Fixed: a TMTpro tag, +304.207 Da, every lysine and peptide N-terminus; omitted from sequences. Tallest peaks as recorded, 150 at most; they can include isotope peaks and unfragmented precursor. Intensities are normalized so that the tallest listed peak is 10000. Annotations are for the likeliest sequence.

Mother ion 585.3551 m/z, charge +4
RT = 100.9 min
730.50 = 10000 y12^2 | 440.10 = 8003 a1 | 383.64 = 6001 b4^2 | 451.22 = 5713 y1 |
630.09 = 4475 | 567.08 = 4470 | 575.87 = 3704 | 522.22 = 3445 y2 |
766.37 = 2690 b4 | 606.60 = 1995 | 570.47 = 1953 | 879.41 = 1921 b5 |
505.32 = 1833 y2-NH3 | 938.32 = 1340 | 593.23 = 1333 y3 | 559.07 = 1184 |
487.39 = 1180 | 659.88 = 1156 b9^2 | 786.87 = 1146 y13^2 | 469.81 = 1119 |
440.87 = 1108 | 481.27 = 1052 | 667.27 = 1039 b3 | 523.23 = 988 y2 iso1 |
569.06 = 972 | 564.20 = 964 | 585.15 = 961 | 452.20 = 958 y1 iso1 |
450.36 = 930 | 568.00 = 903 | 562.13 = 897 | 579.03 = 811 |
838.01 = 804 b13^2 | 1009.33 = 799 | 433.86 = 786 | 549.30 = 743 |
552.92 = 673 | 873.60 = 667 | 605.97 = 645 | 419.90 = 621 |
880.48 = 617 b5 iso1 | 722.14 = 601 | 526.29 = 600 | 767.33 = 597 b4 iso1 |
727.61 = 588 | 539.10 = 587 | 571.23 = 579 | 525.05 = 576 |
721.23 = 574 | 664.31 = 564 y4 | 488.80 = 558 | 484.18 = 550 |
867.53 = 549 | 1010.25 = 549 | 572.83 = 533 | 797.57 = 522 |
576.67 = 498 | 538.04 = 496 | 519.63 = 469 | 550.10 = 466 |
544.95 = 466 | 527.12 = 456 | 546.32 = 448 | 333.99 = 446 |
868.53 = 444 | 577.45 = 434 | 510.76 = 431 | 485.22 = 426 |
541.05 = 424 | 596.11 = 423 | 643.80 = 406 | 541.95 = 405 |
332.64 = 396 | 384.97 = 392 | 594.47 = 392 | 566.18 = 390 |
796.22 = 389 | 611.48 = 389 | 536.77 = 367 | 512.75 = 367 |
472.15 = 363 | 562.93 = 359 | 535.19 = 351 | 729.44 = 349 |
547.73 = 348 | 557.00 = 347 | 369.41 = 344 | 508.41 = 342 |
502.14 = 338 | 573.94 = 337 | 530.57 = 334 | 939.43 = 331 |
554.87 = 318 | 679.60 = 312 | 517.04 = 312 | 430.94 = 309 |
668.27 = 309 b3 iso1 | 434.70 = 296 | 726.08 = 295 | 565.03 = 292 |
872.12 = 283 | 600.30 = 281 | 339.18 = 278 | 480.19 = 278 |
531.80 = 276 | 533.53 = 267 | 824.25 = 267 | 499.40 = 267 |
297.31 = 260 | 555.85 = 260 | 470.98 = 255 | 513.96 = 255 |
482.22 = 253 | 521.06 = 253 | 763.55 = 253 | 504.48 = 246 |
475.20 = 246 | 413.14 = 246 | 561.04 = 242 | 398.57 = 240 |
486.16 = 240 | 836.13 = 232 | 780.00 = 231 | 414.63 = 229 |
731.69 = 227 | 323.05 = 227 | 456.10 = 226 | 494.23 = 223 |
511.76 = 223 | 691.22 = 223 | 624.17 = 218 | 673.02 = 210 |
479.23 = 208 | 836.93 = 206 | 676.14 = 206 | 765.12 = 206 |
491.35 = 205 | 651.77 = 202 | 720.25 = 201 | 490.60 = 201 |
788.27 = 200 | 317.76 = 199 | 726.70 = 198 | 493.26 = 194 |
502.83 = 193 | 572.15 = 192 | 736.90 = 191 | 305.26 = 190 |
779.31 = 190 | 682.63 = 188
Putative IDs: {"YQAVLPIQTGSLVAAAK": 0.99}
Chemical formula: C95[13C]14H182N22[15N]4O29 | Calculated monoisotopic mass: 2337.3917 Da | Error: -0.2 ppm | Bonds covered: 8 of 16 | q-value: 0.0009 | From protein: Male-specific lethal 1 homolog (MSL1, Q68DK7) | Protein's organism: Homo sapiens | Precursor neutral mass: 2337.391 Da

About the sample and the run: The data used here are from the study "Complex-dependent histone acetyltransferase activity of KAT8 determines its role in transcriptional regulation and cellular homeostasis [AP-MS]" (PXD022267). Sample origin: Homo sapiens. Conditions of this sample: strain: THP-1; material: cells, anti-FLAG immunoprecipitate; treatment: anti-FLAG pull-down; mixed bait: parental, FLAG-KANSL2, FLAG-KANSL3, FLAG-KAT8. Enzyme: trypsin. Spectra were acquired by CID fragmentation; the instrument was Orbitrap Fusion Lumos. Fragments were measured at unit resolution, so match them within 0.5 m/z.